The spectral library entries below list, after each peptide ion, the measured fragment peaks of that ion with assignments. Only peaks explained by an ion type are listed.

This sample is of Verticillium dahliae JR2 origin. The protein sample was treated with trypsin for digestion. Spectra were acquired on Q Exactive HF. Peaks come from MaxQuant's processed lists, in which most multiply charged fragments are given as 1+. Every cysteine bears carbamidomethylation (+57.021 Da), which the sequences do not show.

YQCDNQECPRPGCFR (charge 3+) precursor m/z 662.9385
mz=1823.726 int=6 (y14+)
mz=1806.714 int=24 (y14-NH3+)
mz=1805.726 int=14 (y14-H2O+)
mz=1695.678 int=100 (y13+)
mz=1535.647 int=23 (y12+)
mz=1518.621 int=3 (y12-NH3+)
mz=1420.622 int=39 (y11+)
mz=1403.596 int=4 (y11-NH3+)
mz=1306.579 int=8 (y10+)
mz=1178.520 int=8 (y9+)
mz=1049.477 int=12 (y8+)
mz=1032.455 int=4 (y8-NH3+)
mz=889.445 int=6 (y7+)
mz=872.419 int=7 (y7-NH3+)
mz=636.292 int=8 (y5+)
mz=292.129 int=11 (b2+)
mz=275.103 int=7 (b2-NH3+)
mz=175.119 int=5 (y1+)
Estimated confidence: firm

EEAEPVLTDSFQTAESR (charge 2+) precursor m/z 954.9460
mz=1579.774 int=2 (y14+)
mz=1450.717 int=100 (y13+)
mz=1432.712 int=5 (y13-H2O+)
mz=1353.668 int=8 (y12+)
mz=1254.595 int=43 (y11+)
mz=1141.511 int=47 (y10+)
mz=1123.494 int=2 (y10-H2O+)
mz=1040.464 int=21 (y9+)
mz=925.438 int=20 (y8+)
mz=838.412 int=5 (y7+)
mz=768.375 int=2 (b7+)
mz=691.335 int=6 (y6+)
mz=655.296 int=3 (b6+)
mz=637.283 int=2 (b6-H2O+)
mz=563.278 int=7 (y5+)
mz=462.231 int=4 (y4+)
mz=459.172 int=7 (b4+)
mz=441.161 int=5 (b4-H2O+)
mz=439.253 int=1 (internal EPVL)
mz=431.177 int=2 (a4+)
mz=411.261 int=3 (internal PVLT)
mz=391.195 int=4 (y3+)
mz=330.129 int=11 (b3+)
mz=326.171 int=1 (internal EPV)
mz=312.119 int=20 (b3-H2O+)
mz=310.213 int=7 (internal PVL)
mz=298.141 int=5 (internal AEP)
mz=262.151 int=9 (y2+)
mz=259.092 int=12 (b2+)
mz=241.082 int=8 (b2-H2O+)
mz=231.098 int=5 (a2+)
mz=227.102 int=2 (internal EP)
mz=201.087 int=17 (internal EA)
mz=197.129 int=16 (internal PV)
mz=183.077 int=1 (internal EA-H2O)
mz=175.120 int=2 (y1+)
mz=173.092 int=2 (internal TA)
mz=169.134 int=18 (internal PV-CO)
Estimated confidence: firm